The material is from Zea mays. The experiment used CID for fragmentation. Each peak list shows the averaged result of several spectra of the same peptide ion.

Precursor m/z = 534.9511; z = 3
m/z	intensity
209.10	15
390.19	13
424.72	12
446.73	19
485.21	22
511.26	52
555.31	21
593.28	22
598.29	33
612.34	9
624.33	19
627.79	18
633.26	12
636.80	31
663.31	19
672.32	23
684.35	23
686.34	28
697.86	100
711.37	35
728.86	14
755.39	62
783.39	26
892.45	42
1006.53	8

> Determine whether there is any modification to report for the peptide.
No modifications to list.

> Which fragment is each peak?
m/z 555.31: y5
m/z 684.35: y6
m/z 755.39: y7
m/z 892.45: y8
m/z 446.73: y8 2+
m/z 624.33: y11 2+
m/z 697.86: y12 2+
m/z 511.26: y13 3+
m/z 209.10: b2
m/z 485.21: b4
m/z 598.29: b5
m/z 711.37: b6
m/z 424.72: b7 2+
m/z 593.28: b10 2+
m/z 636.80: b11 2+
m/z 672.32: b12 2+
m/z 728.86: b13 2+
m/z 627.79: b11-H2O 2+
m/z 663.31: b12-H2O 2+
m/z 390.19: FEI internal

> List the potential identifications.
AHFEILHAEHSAIK
Chance of being right: 99%